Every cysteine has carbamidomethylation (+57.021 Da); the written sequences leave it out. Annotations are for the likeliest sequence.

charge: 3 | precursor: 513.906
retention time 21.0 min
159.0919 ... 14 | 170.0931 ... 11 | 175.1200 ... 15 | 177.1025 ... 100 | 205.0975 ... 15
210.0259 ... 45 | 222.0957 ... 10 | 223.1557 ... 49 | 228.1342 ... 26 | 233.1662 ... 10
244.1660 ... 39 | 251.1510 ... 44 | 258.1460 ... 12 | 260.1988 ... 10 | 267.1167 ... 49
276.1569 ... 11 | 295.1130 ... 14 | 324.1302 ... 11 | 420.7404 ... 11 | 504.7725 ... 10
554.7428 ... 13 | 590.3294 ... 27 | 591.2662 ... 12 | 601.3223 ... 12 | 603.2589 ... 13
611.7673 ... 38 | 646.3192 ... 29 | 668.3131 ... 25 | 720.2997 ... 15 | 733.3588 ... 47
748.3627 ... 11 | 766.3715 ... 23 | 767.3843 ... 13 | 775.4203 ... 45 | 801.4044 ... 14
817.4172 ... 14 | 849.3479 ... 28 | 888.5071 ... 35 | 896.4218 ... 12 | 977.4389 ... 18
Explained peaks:
- 276.1569: y2 +EK
- 591.2662: y5 +GEE
- 720.2997: y6 +E
- 849.3479: y7 +E
- 977.4389: y8 +K
- 554.7428: y9 2+ +M
- 611.7673: y10 2+ +N
- 668.3131: y11 2+ +I
- 205.0975: b2 +GF
- 258.1460: y2-H2O
- 603.2589: y10-NH3 2+
- 177.1025: a2
First choice: GFINMKEEGEEEK (0.99)
PTMs: none; Share of listed intensity explained: 32%; Cleavages seen: 8 of 12; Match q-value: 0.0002; Neutral mass: 1538.696 Da; Residues the ladder does not order: G1-F2, G9-E11, E12-K13

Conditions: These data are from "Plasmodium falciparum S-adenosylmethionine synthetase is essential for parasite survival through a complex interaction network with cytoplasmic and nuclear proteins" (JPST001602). Conditions of this sample: organism: Plasmodium falciparum; strain: NF54; extract: streptavidin pull-down of biotinylated proteins; method: nanoLC-MS/MS Orbitrap Exploris 480 DDA positive mode. Digested with trypsin. Fragmentation mode: HCD.